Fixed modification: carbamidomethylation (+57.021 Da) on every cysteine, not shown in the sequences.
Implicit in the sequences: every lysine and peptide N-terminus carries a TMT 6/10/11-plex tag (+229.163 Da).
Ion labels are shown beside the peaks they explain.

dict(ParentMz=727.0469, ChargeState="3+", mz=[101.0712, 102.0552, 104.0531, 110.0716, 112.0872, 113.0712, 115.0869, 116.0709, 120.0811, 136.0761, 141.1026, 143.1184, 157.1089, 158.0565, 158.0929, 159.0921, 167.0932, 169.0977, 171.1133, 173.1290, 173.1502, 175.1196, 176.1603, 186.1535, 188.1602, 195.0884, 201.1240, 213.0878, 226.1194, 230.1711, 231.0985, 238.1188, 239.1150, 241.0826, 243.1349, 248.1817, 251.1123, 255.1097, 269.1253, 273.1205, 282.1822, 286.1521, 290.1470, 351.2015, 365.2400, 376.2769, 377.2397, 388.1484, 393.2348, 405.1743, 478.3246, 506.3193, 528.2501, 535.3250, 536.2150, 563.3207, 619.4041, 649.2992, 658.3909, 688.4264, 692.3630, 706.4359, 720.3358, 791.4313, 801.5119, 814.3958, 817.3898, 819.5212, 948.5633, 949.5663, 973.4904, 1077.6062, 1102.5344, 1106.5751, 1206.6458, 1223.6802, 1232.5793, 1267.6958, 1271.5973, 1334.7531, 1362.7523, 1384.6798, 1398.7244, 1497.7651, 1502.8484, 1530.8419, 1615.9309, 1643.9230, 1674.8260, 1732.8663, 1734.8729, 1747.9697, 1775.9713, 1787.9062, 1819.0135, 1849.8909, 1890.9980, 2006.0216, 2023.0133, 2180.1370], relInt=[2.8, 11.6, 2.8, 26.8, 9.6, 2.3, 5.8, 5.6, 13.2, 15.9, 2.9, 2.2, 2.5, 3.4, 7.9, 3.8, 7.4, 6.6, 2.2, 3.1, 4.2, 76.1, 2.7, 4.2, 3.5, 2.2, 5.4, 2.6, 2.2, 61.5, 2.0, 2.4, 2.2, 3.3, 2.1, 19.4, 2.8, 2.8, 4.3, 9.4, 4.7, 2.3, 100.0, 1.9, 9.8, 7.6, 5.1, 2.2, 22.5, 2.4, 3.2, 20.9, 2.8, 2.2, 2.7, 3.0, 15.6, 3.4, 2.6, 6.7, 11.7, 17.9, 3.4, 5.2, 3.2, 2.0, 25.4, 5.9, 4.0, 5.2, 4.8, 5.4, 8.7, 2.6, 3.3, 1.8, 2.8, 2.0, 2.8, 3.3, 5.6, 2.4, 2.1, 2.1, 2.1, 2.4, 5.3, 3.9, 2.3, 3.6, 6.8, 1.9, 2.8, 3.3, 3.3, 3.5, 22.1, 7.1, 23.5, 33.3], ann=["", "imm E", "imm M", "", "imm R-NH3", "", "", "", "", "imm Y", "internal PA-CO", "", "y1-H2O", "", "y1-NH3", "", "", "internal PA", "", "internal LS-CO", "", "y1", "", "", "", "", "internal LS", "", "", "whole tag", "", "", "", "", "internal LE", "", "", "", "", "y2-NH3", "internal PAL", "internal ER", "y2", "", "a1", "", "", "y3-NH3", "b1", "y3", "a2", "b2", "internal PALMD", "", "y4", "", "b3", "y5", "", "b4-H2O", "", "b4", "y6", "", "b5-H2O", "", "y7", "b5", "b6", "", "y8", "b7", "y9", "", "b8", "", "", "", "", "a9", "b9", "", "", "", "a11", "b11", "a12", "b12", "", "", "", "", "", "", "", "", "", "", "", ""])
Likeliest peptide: YLLSLEEERPALMDDR 0.99
Modified residues: only the fixed ones | Calculated monoisotopic mass: 2178.1194 Da | Precursor mass error: -0.2 ppm | Intensity explained: 62% | Cleavages seen: 15 of 15 | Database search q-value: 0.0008 | Protein: Protein PAT1 homolog 1 (PATL1, Q86TB9) | Residues: 543-558 | Protein's organism: Homo sapiens | Precursor neutral mass: 2178.119 Da

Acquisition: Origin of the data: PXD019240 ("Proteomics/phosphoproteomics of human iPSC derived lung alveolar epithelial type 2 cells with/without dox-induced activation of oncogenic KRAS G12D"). This one is from Homo sapiens. Sample conditions: strain: iPSC line with NKX2-1 GFP and SFTPC tdTomato reporters; material: iPSC-derived alveolar epithelial type 2 cells; genotype: doxycycline-inducible KRAS G12D in AAVS1; extract: whole proteome; tmt mix: doxycycline vs vehicle. Protein cleavage by trypsin. Instrument used: Q Exactive HF-X. The peak lists were processed by MaxQuant, which moves fragments of known charge to their 1+ m/z.